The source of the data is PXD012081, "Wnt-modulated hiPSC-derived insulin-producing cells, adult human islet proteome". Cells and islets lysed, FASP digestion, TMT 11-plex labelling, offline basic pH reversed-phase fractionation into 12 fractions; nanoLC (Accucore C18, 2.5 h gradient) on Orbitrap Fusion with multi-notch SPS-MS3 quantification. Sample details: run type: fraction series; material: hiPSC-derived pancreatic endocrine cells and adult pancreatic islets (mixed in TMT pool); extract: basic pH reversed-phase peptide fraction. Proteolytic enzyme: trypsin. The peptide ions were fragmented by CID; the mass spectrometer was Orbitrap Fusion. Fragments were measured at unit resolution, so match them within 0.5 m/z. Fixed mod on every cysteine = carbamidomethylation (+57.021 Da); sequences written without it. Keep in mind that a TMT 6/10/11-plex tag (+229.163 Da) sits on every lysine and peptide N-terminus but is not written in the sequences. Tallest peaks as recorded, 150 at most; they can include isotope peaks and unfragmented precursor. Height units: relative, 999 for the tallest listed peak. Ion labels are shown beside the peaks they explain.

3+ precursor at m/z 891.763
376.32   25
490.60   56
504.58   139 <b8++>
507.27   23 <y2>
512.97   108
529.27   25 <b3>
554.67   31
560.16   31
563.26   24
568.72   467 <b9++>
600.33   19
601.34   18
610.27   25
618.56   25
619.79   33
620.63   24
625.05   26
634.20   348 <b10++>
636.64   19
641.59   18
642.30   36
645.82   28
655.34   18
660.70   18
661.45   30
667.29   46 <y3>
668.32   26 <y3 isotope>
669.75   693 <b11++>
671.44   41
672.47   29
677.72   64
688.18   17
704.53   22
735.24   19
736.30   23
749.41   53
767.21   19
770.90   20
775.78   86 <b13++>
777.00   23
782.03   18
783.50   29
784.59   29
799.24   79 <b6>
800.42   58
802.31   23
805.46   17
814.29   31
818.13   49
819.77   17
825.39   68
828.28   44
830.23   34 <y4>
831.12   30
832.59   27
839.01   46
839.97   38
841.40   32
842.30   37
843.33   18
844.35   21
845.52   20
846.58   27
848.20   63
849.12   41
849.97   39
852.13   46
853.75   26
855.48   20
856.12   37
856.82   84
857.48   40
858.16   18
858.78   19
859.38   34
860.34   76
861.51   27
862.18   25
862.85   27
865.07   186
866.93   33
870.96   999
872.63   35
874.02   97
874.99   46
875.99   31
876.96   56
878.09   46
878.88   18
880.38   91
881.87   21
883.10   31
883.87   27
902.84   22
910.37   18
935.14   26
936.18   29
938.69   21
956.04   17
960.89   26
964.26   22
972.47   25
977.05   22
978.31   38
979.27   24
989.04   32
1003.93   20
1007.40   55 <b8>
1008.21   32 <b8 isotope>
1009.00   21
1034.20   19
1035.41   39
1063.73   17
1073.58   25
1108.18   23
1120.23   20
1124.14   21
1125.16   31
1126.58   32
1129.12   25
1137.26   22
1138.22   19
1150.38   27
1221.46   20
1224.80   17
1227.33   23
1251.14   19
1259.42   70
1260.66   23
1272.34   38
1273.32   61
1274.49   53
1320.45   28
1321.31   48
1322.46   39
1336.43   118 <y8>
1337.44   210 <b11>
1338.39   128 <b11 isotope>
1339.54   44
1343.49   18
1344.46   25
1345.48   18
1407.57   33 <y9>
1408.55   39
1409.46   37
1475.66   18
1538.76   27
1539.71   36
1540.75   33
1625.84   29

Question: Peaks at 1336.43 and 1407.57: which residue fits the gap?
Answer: Gap: 71.14 | Match: alanine (A) | Residue mass: 71.04

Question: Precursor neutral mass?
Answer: The calculation (m/z − 1.00728) × 3 returns 2672.267 Da.

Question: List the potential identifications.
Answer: AVEAAQAHQMAPDM[Oxidation]FYCMK, probable, 95%

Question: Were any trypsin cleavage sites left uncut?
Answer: Missed cleavages: none.

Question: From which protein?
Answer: Alanine aminotransferase 2 (GPT2, Q8TD30), residues 451 to 469.